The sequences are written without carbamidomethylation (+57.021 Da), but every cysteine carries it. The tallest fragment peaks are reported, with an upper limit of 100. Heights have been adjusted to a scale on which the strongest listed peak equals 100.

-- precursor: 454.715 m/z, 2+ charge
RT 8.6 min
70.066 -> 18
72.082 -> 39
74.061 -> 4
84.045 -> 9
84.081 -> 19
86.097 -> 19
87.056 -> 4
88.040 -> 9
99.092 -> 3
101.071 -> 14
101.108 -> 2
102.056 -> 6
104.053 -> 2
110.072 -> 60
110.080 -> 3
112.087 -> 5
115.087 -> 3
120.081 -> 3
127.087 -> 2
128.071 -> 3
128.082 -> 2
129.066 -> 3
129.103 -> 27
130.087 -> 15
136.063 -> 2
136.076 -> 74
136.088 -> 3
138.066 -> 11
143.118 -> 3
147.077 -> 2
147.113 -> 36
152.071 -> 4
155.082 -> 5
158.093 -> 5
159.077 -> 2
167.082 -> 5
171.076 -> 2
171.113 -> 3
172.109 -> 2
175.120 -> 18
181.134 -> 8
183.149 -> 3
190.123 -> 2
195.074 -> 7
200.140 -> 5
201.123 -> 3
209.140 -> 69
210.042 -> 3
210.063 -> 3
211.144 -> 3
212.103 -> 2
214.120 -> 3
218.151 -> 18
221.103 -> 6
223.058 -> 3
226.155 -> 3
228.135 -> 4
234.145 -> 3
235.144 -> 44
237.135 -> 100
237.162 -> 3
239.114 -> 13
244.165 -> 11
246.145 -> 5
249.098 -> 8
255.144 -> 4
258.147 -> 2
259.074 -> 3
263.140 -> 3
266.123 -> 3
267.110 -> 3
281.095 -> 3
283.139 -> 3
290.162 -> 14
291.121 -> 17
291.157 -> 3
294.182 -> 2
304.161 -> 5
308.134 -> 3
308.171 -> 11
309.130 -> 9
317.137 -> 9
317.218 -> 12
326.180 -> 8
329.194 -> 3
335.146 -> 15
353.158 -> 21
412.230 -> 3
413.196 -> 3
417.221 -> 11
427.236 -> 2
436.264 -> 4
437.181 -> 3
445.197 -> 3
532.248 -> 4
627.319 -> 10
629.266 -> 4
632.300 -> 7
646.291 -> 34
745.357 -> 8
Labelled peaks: 175.120 [y1] | 417.221 [y3] | 532.248 [y4] | 646.291 [y5] | 745.357 [y6] | 263.140 [b2] | 158.093 [y1-NH3] | 629.266 [y5-NH3] | 235.144 [a2] | 72.082 [imm. V] | 84.045 [imm. Q-NH3] | 87.056 [imm. N] | 88.040 [imm. D] | 101.071 [imm. Q] | 112.087 [imm. R-NH3] | 136.076 [imm. Y]
Peptide call: YVNDNQR
Reliability: 98%
Next best: none found
Molecular formula: C37H57N13O14; Bond coverage: 5 of 6; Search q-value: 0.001; From protein: Uncharacterized protein B0464.6 (B0464.6, Q03564); Protein positions: 43-49; Measured neutral mass: 907.415 Da; Order taken from the database: N5-Q6

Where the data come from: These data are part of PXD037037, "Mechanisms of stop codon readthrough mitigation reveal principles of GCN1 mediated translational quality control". The study's record names Caenorhabditis elegans and Homo sapiens. Cleaved with trypsin. Fragmentation was carried out by HCD, with Q Exactive HF as the instrument.